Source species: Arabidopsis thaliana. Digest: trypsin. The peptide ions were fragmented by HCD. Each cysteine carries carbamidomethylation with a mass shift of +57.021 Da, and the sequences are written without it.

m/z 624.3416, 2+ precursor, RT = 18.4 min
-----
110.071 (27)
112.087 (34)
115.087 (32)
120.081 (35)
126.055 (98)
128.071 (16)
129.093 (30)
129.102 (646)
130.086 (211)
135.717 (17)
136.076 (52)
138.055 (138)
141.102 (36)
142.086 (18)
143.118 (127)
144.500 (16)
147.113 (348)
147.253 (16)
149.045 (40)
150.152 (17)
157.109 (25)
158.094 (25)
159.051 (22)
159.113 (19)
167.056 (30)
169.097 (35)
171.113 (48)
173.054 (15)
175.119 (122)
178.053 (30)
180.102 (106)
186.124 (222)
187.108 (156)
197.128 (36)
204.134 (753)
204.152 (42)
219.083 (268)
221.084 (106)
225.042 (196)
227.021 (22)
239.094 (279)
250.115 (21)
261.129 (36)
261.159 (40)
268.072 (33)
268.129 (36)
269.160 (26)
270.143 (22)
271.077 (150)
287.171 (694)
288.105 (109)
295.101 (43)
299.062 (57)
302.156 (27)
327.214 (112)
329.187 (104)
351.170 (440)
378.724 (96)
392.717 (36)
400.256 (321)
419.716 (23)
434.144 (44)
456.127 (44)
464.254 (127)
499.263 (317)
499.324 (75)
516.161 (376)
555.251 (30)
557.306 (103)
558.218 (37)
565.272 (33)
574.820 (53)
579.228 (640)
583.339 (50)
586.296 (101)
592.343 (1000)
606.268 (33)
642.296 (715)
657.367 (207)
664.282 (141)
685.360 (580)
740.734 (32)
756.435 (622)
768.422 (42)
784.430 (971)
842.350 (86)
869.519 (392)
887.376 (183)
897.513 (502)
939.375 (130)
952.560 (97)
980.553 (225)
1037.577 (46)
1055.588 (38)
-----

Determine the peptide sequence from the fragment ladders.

For precursor m/z 624.3416 and charge 2+: neutral mass 1246.669 Da.

y fragments, read from the C-terminus, starting with one water and one proton (19.018):
y1 147.113: +128.095 = K
y2 204.134: +57.021 = G
y3 351.170: +147.036 = M(+15.99)
y4 464.254: +113.084 = L/I
Subtract the last y ion from the whole peptide (MH+): 783.42 = a stretch of undetermined residues

The b ladder begins at 1.007 (a proton) and is read from the N-terminus:
b2 171.113: +170.106 = a gap that could be A + V, or G + L/I
b3 327.214: +156.101 = R
b5 499.263: +172.049 = a gap that could be D + G
b6 586.296: +87.033 = S
b7 685.360: +99.064 = V
b8 784.430: +99.070 = V
b9 897.513: +113.083 = L/I
Interval from the last b ion to the full peptide (MH+ less H2O): 332.15 = a stretch of undetermined residues

Sequence with mass gaps: <gap 170.106>R<gap 172.049>SVVLM[Oxidation]GK. L is written for L/I.

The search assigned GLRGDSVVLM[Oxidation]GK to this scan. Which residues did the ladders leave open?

GL weighs 170.106, for the gap of 170.106.
GD weighs 172.048, for the gap of 172.049.
The peptide's calculated mass is 1246.670 Da.

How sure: confident, 99%
Peaks accounted for:
112.087 R-NH3 immonium
129.102 y1-H2O
130.086 y1-NH3
143.118 a2
147.113 y1
171.113 b2
186.124 y2-H2O
187.108 y2-NH3
204.134 y2
287.171 y3-CH4SO
327.214 b3
351.170 y3
392.717 b8++
400.256 y4-CH4SO
464.254 y4
499.263 b5
499.324 y5-CH4SO
586.296 b6
592.343 prec-CH4SO++
657.367 a7
685.360 b7
756.435 a8
784.430 b8
869.519 a9
897.513 b9
980.553 b10-CH4SO
1037.577 b11-CH4SO